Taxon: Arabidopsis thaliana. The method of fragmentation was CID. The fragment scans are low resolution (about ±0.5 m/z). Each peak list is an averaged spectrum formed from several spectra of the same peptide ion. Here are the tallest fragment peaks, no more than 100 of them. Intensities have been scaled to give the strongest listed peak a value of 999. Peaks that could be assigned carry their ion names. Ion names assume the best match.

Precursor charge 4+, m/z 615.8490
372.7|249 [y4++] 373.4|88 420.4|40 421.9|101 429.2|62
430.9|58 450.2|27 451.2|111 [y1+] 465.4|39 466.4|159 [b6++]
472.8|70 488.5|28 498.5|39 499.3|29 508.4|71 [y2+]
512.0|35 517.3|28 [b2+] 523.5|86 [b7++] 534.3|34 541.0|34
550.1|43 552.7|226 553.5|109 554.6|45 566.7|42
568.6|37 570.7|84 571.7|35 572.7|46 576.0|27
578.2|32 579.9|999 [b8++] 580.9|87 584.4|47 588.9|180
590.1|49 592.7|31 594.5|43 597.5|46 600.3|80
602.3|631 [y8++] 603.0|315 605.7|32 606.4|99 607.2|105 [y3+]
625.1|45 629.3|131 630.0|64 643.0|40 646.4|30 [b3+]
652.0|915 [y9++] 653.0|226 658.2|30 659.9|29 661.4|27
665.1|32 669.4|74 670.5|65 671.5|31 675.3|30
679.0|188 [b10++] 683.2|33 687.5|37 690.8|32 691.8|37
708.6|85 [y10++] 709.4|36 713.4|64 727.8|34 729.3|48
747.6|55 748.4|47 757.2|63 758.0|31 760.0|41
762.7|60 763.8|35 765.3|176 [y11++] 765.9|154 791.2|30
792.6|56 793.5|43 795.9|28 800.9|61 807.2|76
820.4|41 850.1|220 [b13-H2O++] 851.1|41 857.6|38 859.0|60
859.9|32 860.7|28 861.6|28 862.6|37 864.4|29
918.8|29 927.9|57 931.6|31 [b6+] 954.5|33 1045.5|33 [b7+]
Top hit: (itraq8)-DPETLANLVVC(cam)SLHVGK(itraq8)
How sure: 99%
Molecular formula: C94[13C]14H182N28[15N]2O32S
Calculated mass: 2459.3668 Da
Bond coverage: 11 of 16
Order not fixed by the main ion series: D1-P2, T4-A6, C11-L13